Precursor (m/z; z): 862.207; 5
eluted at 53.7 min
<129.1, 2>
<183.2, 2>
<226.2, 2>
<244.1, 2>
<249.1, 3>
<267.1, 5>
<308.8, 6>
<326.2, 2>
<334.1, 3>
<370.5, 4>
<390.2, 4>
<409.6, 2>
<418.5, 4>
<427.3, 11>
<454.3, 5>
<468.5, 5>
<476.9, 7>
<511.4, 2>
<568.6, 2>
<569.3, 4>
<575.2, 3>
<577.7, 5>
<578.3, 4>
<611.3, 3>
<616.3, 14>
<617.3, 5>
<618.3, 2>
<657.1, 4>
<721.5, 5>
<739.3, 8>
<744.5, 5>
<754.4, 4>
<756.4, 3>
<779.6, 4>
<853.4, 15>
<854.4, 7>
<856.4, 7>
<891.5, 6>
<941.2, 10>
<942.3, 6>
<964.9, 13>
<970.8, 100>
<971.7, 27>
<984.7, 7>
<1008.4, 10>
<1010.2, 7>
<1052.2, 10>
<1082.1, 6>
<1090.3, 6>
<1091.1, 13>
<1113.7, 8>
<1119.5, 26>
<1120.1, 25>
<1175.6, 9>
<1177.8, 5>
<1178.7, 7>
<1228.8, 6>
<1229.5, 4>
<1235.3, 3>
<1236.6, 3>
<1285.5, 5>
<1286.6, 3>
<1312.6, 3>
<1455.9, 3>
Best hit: EHGGETQNVSDMIPLDKTHSYSPLETQHGAGVFQPESAGR
Confidence in the match: highly likely
Alternative assignments: none
Modifications: none
Molecular formula: C183H280N54O65S
Intensity explained: 58%
Bonds covered: 16 of 39
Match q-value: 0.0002
Protein match: Dystonin (Dst, Q91ZU6)
Taxon: Mus musculus
Observed mass: 4305.999 Da
Residues whose order the peaks leave open: E1-H2, G3-T6, S10-D11, P14-K17, T18-S22, P23-Q27, G29-V32, P35-E36, S37-R40
Peak labels: 249.1 (b2-18); 267.1 (b2); 308.8 (y6(2+)); 390.2 (y4); 427.3 (b8(2+)); 476.9 (b9(2+)); 611.3 (b6); 616.3 (y6); 617.3 (y6 iso1); 739.3 (b7); 744.5 (y7); 853.4 (b8); 854.4 (b8 iso1); 891.5 (y8); 941.2 (y18(2+)); 964.9 (y27-18(3+) or y27-17(3+)); 970.8 (y27(3+)); 1008.4 (y28(3+)); 1052.2 (y29(3+)); 1119.5 (y31(3+)); 1175.6 (y12); 1228.8 (y23(2+)); 1285.5 (b12); 1286.6 (b12 iso1); 1312.6 (y13)

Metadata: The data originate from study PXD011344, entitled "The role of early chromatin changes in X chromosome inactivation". The origin of the sample is Mus musculus. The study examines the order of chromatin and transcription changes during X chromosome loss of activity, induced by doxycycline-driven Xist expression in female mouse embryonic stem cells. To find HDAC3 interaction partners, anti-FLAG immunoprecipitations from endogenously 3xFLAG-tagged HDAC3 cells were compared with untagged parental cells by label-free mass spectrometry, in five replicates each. Sample conditions: strain: TX1072 female embryonic stem cell line or derived clone; material: embryonic stem cell nuclear extract; extract: anti-FLAG immunoprecipitation, on-bead digest. The enzyme used for digestion was trypsin. Instrument: Orbitrap Fusion; fragmentation: HCD. The fragment scans are low resolution (about ±0.5 m/z).